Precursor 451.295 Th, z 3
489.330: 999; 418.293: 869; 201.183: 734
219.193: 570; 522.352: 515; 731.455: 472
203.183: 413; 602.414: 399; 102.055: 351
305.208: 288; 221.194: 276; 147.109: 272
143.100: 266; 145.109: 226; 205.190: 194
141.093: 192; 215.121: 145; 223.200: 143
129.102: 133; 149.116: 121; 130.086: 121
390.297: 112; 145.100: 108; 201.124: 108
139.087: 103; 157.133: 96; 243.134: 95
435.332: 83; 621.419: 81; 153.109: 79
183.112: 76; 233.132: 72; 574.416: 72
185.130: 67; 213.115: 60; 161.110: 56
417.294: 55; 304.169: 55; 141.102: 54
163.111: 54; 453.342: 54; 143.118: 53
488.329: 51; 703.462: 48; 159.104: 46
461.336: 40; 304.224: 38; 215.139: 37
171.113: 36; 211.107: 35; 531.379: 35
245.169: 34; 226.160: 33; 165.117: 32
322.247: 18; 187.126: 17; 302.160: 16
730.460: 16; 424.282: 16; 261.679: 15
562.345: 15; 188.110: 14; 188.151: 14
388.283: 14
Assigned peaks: 226.160 is y1(2+) +K(itraq8), 522.352 is y2 +A, 261.679 is y2(2+), 621.419 is y3 +V, 418.293 is b1 +(itraq8)-I, 489.330 is b2 +A, 602.414 is b3 +L, 731.455 is b4 +E, 390.297 is a1, 461.336 is a2, 574.416 is a3, 703.462 is a4, 102.055 is immonium E, 305.208 is cleaved tag
Top candidate: (itraq8)-IALEVAK(itraq8)
Estimated confidence: 95%
Could also be: nothing close
Chemical formula: C48[13C]14H110N14[15N]2O16; Matched intensity: 43%; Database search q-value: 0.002; Source protein: 4-hydroxy-3-methylbut-2-en-1-yl diphosphate synthase (ferredoxin) (ispG, B0JJJ8); Precursor neutral mass: 1350.863 Da

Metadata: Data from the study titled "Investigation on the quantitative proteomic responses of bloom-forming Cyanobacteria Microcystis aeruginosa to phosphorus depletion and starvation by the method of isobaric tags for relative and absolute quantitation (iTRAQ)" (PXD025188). Sample from Microcystis aeruginosa. The study asks how phosphorus limitation changes the proteome of the bloom-forming cyanobacterium Microcystis aeruginosa FACHB-905 and its microcystin production. Cultures were grown for 7 days at 5.4, 0.054 or 0 mg/L phosphorus, and biological replicates were combined in one 8-plex iTRAQ experiment. The runs are the 15 SCX fractions of that single labelled mixture. Sample details: strain: FACHB-905; material: cells; medium: BG-11 with varied phosphorus; time: 7 days; mixed conditions: phosphorus 5.4 mg/L (2 replicates), 0.054 mg/L (3 replicates), 0 mg/L (3 replicates); fraction: SCX fraction 7. The digestion used trypsin. Fragmentation: HCD; instrument: Q Exactive HF.